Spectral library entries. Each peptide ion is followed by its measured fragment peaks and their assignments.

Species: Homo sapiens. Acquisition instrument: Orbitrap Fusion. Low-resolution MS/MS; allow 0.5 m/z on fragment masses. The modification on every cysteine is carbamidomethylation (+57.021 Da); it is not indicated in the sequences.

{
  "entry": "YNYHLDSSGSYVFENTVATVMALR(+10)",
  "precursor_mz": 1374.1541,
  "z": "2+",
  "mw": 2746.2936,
  "mass_to_charge": [185.11, 223.16, 228.07, 251.14, 256.11, 273.10, 278.12, 298.21, 301.16, 366.13, 369.20, 415.12, 441.19, 500.35, 528.29, 529.14, 533.24, 550.26, 551.23, 578.27, 579.26, 599.34, 663.36, 664.40, 681.35, 682.39, 691.35, 692.33, 700.41, 771.48, 772.44, 789.54, 797.45, 806.35, 807.39, 828.46, 870.49, 871.55, 875.29, 892.45, 893.40, 910.46, 944.50, 946.35, 962.41, 971.51, 972.53, 980.41, 981.46, 1009.52, 1010.43, 1038.36, 1085.64, 1086.58, 1106.48, 1107.41, 1124.48, 1135.88, 1145.50, 1154.37, 1155.22, 1156.57, 1214.62, 1215.61, 1216.46, 1235.82, 1236.57, 1259.63, 1269.53, 1270.51, 1287.49, 1288.50, 1298.80, 1356.77, 1357.69, 1361.69, 1362.70, 1363.64, 1365.41, 1366.21, 1376.21, 1386.55, 1387.57, 1460.77, 1461.76, 1462.76, 1623.74, 1624.76, 1625.72, 1710.81, 1711.81, 1767.82, 1768.79, 1769.82, 1854.84, 1855.89, 1856.82, 1941.85, 1942.90, 1943.88],
  "I": [33, 13, 18, 21, 11, 25, 40, 12, 30, 24, 15, 15, 16, 35, 15, 21, 26, 69, 26, 81, 29, 14, 34, 17, 15, 13, 46, 27, 29, 59, 15, 12, 17, 52, 23, 16, 18, 15, 13, 12, 19, 20, 13, 14, 14, 18, 13, 14, 12, 49, 12, 11, 48, 26, 13, 13, 14, 12, 20, 66, 24, 40, 49, 15, 12, 29, 16, 11, 20, 17, 18, 13, 11, 14, 11, 100, 76, 21, 47, 41, 14, 26, 25, 41, 36, 17, 29, 30, 14, 17, 16, 42, 40, 18, 22, 36, 17, 37, 48, 16],
  "assignment": ["y1", "", "", "", "", "", "b2", "y2", "", "", "y3", "", "b3", "y4", "", "", "", "a4", "", "b4", "b4 isotope", "y5", "a5", "", "y12²⁺", "", "b5", "b5 isotope", "y6", "y7", "y7 isotope", "", "", "b6", "b6 isotope", "", "y8", "", "b7-H2O", "", "b7", "", "", "", "b8-H2O", "y9", "y9 isotope", "b8", "", "", "", "", "y10", "y10 isotope", "b10-H2O", "b10-NH3", "b10", "", "", "y21²⁺", "", "", "y11", "y11 isotope", "", "y22²⁺", "", "a11", "b11-H2O", "", "b11", "b11 isotope", "", "", "", "y12", "y12 isotope", "", "precursor-H2O²⁺", "", "", "b12", "b12 isotope", "y13", "y13 isotope", "", "y14", "y14 isotope", "", "y15", "y15 isotope", "y16", "y16 isotope", "", "y17", "", "", "y18", "y18 isotope", ""]
}
Confidence: 99%